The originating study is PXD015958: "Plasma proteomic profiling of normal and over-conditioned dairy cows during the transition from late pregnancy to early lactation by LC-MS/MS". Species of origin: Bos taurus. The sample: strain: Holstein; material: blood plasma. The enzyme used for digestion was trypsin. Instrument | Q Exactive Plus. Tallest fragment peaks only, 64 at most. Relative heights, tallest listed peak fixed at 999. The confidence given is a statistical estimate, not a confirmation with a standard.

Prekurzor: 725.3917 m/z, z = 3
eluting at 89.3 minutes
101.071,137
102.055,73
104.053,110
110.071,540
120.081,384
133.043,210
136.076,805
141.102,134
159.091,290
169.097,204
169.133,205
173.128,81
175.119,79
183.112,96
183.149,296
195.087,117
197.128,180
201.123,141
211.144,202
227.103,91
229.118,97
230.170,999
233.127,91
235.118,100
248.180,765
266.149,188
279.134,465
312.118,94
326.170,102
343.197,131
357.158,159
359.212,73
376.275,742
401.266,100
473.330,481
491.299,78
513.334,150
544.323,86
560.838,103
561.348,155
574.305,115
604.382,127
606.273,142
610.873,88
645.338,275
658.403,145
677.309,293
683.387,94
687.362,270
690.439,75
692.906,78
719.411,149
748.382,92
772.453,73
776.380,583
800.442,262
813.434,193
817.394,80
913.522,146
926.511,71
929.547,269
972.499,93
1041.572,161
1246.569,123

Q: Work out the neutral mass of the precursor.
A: The value is 2173.153 Da, the product of (m/z − 1.00728) and 3.

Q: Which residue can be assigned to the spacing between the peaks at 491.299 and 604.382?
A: The peaks are 113.083 apart, matching leucine or isoleucine (L/I) with residue mass 113.084.

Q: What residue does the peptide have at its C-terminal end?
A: K, lysine.

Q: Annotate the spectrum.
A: 230.170 -> tag ion, 376.275 -> y1, 776.380 -> b5, 677.309 -> b4, 929.547 -> y6, 133.043 -> imm C(cam), 719.411 -> y4, 606.273 -> b3, 604.382 -> y3, 972.499 -> b7, 748.382 -> a5, 491.299 -> y2, 102.055 -> imm E

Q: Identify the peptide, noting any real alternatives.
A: [TMT6plex]-SC[Carbamidomethyl]EAVPVC[Carbamidomethyl]LPLDLDK[TMT6plex], very high

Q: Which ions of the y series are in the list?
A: y1, y2, y3, y4 and y6.

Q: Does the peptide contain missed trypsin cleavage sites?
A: Zero.

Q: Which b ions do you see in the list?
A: b3, b4, b5 and b7.